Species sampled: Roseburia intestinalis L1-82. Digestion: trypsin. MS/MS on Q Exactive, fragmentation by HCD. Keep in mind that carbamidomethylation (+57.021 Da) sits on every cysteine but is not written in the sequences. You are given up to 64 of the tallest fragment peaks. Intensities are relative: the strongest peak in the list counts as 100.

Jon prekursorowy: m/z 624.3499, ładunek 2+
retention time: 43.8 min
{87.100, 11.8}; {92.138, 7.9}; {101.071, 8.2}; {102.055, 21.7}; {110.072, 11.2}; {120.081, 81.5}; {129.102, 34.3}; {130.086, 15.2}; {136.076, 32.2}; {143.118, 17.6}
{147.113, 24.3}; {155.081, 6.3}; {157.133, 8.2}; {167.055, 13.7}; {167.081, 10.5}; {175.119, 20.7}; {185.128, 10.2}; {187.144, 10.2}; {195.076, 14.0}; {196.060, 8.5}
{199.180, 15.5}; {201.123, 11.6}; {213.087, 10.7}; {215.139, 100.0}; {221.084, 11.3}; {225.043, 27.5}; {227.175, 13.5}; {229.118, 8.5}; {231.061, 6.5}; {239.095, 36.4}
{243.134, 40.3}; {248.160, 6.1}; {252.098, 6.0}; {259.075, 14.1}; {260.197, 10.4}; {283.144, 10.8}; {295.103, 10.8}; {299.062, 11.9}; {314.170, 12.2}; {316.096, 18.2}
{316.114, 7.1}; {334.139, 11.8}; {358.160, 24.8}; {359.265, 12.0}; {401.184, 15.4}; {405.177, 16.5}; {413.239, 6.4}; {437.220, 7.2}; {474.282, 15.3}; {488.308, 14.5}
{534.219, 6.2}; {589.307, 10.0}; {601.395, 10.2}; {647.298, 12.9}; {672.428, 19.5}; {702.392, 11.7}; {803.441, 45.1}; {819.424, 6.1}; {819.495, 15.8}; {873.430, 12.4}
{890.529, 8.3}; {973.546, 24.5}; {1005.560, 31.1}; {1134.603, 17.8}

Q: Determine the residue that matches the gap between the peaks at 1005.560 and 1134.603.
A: The spacing of 129.043 matches glutamate (E), whose residue mass is 129.043.

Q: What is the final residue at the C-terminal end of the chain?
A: That is lysine (K).

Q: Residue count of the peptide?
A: 11 amino acid residues.

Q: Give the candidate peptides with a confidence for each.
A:
* IEDAFAIEVLK (prob. 0.99)

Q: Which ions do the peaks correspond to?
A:
- 102.055: Imm-E
- 120.081: Imm-F
- 129.102: y1-H2O
- 130.086: y1-NH3
- 147.113: y1
- 215.139: a2
- 243.134: b2
- 260.197: y2
- 314.170: int. AIE
- 316.114: int. EDA
- 334.139: int. DAF
- 358.160: b3
- 359.265: y3
- 405.177: int. DAFA
- 413.239: int. AIEV
- 488.308: y4
- 601.395: y5
- 647.298: b6
- 672.428: y6
- 819.495: y7
- 890.529: y8
- 1005.560: y9
- 1134.603: y10
Another precursor seems to contribute: EM[Oxidation]GITLDWIR [z=2] - y1 175.119, y3 474.282, y4 589.307, y5 702.392, y6 803.441, y8 973.546